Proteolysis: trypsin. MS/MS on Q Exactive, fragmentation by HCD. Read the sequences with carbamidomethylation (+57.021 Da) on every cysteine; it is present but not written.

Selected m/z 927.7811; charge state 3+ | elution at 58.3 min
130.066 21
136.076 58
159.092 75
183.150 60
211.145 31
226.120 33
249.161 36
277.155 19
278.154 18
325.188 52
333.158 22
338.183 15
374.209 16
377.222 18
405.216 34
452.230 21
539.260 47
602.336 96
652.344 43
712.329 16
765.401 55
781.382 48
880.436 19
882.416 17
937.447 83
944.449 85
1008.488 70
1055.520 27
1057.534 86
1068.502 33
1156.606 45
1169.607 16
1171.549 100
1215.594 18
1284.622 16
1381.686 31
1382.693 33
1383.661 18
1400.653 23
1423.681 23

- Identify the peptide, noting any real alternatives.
  #1 YLQFCLGWFANPIYAGDYPQVMK: very strong

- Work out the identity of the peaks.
  immonium Y 136.076 | immonium W 159.092 | int. PI-CO 183.150 | int. PI 211.145 | int. PQ 226.120 | a2 249.161 | b2 277.155 | y2 278.154 | int. NPI 325.188 | int. FAN 333.158 | int. PIY 374.209 | y3 377.222 | b3 405.216 | y5 602.336 | y6 765.401 | y7 880.436 | b7 882.416 | y8 937.447 | y9 1008.488 | b8 1068.502 | y10 1171.549 | y11 1284.622 | y12 1381.686 | y12+i 1382.693 | b11 1400.653

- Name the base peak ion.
  m/z 1171.549 is due to y10, that is, the last 10 residues (YAGDYPQVMK), charge 1+.

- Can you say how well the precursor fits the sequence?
  Since the calculated m/z is 927.7783, the error works out to +3.0 ppm.

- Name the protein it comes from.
  Lactase-like protein (LCTL, Q6UWM7), residues 282 to 304.